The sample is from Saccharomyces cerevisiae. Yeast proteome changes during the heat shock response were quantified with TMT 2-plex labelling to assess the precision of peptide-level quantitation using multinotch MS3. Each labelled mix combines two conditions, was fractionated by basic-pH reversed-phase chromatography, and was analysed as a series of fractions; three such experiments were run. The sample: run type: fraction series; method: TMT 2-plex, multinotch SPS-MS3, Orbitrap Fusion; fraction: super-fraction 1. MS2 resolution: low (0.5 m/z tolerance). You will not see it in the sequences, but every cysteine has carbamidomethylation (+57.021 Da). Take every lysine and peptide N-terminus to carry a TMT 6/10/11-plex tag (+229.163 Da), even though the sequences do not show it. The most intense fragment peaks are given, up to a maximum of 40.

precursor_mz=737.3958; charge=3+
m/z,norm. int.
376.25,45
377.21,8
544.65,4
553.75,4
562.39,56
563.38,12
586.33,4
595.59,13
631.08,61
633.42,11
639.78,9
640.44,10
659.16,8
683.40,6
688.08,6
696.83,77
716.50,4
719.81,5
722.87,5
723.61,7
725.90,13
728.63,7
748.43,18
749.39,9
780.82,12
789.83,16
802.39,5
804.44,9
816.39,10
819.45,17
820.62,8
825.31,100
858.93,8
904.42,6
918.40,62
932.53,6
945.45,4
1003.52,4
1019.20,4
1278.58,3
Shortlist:
- AVCMLSNTTAIADAWK (confidence 99%)
PTMs: only the fixed ones
Molecular formula: C91[13C]8H162N22[15N]2O28S2
Theoretical neutral mass: 2209.1641 Da
Share of listed intensity explained: 84%
Cleavages seen: 9 of 15
Order not fixed by the main ion series: A1-L5, S6-T8
Annotated peaks:
y1 376.25
y1 isotope 377.21
b8²⁺ 553.75
y2 562.39
y2 isotope 563.38
b9-H2O²⁺ 595.59
b10-H2O²⁺ 631.08
y3 633.42
b10²⁺ 639.78
b11²⁺ 696.83
b12-H2O²⁺ 722.87
y4 748.43
y4 isotope 749.39
b13²⁺ 789.83
y5-NH3 802.39
b5 804.44
b14-H2O²⁺ or b14-NH3²⁺ 816.39
y5 819.45
y5 isotope 820.62
b14²⁺ 825.31
b15²⁺ 918.40
y6 932.53
y7 1003.52
b10 1278.58